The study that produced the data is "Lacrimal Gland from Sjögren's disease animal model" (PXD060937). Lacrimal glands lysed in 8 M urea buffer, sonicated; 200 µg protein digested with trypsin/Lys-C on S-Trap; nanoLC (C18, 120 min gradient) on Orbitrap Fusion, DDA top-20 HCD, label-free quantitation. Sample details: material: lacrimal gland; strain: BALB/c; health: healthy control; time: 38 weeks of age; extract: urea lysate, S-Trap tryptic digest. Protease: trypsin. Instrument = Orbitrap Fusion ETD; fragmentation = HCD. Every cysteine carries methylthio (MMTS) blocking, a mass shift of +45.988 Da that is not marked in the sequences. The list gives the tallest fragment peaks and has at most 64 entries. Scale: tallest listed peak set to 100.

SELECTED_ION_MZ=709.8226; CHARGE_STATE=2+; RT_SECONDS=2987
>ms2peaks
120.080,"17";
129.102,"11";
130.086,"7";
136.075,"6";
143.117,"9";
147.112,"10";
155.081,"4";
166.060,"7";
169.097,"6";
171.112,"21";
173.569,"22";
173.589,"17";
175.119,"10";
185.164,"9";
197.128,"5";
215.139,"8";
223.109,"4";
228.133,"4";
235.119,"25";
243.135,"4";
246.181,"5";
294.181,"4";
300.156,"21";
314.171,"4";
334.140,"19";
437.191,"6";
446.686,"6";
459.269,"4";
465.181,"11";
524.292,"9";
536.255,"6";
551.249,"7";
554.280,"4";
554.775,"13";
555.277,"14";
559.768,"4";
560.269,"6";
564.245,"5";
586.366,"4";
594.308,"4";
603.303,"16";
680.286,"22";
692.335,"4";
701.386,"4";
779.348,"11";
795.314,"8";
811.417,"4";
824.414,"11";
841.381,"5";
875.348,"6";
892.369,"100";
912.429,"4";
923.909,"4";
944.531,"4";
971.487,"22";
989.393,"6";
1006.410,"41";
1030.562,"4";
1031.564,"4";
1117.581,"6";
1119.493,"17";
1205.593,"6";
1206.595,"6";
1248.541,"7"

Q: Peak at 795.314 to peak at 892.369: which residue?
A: The interval measures 97.055 and matches proline (P), residue mass 97.053.

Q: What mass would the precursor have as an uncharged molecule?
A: 1417.631 Da; that is (m/z − 1.00728) times 2.

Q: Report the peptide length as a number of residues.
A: 12 amino acid residues.

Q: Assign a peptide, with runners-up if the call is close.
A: VAELNPDENCIR
ID confidence: secure, 99%
Lower-ranked matches: none in contention

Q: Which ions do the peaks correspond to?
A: {"a2": 143.117, "b2": 171.112, "y1": 175.119, "internal EL-CO": 215.139, "internal LN": 228.133, "internal EL": 243.135, "b3": 300.156, "internal AEL": 314.171, "y7^2+": 446.686, "y4": 551.249, "y5": 680.286, "y6": 795.314, "y7-NH3": 875.348, "y7": 892.369, "y8": 1006.410, "y9": 1119.493, "y10": 1248.541}

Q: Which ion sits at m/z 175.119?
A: The peak at m/z 175.119 is y1: the last residue (R), charge 1+.

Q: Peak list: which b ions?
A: b2 and b3.